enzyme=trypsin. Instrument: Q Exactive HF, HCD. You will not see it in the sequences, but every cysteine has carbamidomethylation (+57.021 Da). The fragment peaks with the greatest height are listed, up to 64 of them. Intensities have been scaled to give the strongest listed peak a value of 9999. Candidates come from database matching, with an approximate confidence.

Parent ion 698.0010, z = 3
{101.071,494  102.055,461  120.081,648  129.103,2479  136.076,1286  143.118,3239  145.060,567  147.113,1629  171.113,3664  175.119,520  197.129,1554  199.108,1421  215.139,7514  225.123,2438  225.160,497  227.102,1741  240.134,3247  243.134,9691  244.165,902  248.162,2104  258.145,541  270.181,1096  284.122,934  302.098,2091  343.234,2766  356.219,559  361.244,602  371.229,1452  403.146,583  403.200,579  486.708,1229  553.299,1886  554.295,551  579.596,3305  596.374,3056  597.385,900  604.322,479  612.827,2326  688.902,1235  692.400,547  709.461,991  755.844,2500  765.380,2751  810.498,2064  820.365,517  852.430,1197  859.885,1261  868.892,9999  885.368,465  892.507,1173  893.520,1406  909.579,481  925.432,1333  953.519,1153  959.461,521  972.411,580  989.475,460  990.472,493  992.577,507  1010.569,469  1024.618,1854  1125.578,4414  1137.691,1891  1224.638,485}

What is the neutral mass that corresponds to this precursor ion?
Mass (neutral) 2090.981 Da, computed as (m/z − 1.00728) × 3.

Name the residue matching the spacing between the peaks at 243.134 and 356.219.
The difference is 113.085, which corresponds to leucine or isoleucine (L/I), residue mass 113.084.

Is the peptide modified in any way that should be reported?
Yes, deamidation on N14.

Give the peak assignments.
a1 102.055
immonium F 120.081
y1-H2O 129.103
y1 147.113
int PE-CO 199.108
a2 215.139
b2-H2O 225.123
int PE 227.102
b2 243.134
y2 248.162
int PEG 284.122
b3 356.219
y5 553.299
y16+++ 579.596
y14++ 755.844
y7 765.380
y15++ 820.365
y16-H2O++ 859.885
y16++ 868.892
y17++ 925.432
y9 989.475
y9 iso1 990.472

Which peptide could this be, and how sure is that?
ELLPEGFTSEHSPN(+0.98)GTFTK (confidence 98%)